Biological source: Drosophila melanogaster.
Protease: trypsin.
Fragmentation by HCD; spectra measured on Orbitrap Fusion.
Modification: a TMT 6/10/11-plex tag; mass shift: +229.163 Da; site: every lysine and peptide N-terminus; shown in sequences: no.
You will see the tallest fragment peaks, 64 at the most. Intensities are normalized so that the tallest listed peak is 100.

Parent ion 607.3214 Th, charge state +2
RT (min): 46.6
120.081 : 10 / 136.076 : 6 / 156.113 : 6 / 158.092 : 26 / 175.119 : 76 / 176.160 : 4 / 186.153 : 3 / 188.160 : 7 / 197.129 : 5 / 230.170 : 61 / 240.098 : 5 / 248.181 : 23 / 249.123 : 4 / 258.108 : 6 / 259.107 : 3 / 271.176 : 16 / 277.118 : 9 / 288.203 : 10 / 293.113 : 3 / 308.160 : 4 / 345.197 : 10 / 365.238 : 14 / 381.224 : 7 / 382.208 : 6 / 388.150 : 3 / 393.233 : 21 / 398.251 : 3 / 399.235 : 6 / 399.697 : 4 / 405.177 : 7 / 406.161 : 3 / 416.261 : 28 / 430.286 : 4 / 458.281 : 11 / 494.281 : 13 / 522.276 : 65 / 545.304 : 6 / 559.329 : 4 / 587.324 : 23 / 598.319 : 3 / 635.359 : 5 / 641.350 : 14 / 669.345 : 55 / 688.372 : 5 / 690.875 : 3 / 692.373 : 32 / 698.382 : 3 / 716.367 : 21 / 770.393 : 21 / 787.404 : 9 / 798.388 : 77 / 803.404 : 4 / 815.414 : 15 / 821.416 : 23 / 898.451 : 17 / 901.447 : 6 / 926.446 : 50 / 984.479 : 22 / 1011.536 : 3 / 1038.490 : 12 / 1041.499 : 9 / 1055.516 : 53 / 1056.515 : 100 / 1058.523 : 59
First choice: YEFEQLR
Probability correct: 90%
Not ruled out: none in contention
Modified residues: only the fixed ones
Elemental formula: C53[13C]4H85N12[15N]O16
Monoisotopic mass: 1212.6342 Da
Protein's organism: Drosophila melanogaster
Neutral mass: 1212.628 Da
Annotation: 175.119 [y1], 288.203 [y2], 416.261 [y3], 545.304 [y4], 692.373 [y5], 821.416 [y6], 393.233 [b1], 522.276 [b2], 669.345 [b3], 798.388 [b4], 926.446 [b5], 158.092 [y1-NH3], 271.176 [y2-NH3], 398.251 [y3-H2O], 399.235 [y3-NH3], 803.404 [y6-H2O], 365.238 [a1], 494.281 [a2], 641.350 [a3], 770.393 [a4], 898.451 [a5], 598.319 [prec-H2O++], 240.098 [internal-EQ-H2O], 249.123 [internal-EF-CO], 258.108 [internal-EQ], 259.107 [internal-EF-H2O], 277.118 [internal-EF], 388.150 [internal-EFE-H2O], 405.177 [internal-FEQ], 406.161 [internal-EFE], 120.081 [imm F], 136.076 [imm Y], 230.170 [intact tag]